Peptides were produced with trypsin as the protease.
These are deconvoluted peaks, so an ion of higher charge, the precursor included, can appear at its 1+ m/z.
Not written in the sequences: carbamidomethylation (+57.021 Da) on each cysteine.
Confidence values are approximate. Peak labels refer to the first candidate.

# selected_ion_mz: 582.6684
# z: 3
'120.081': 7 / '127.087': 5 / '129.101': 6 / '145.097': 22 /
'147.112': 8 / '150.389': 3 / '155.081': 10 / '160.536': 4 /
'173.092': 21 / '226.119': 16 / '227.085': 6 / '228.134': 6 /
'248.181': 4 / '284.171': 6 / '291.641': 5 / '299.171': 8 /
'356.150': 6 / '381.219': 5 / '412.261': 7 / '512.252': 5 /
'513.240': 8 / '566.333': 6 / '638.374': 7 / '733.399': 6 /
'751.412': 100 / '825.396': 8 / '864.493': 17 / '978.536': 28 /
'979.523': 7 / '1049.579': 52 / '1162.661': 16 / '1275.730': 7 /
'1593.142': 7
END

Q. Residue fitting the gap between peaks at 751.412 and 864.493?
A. Here the gap is 113.081, a match for leucine or isoleucine (L/I) with its residue mass of 113.084.

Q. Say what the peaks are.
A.
  129.101 y1-H2O
  145.097 a2
  147.112 y1
  155.081 b2-H2O
  173.092 b2
  226.119 b3-H2O
  228.134 NL internal
  284.171 y2
  299.171 LAN internal
  566.333 b7-H2O
  638.374 y11^2+
  733.399 y6-H2O
  751.412 y6
  864.493 y7
  978.536 y8
  1049.579 y9
  1162.661 y10
  1275.730 y11

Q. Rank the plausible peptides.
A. ATAGAVLLANLPQELHK (secure)

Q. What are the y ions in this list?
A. y1, y2, y6, y7, y8, y9, y10 and y11.

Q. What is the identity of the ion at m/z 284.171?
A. The ion observed at m/z 284.171 is y2. It represents the last 2 residues (HK), charge 1+.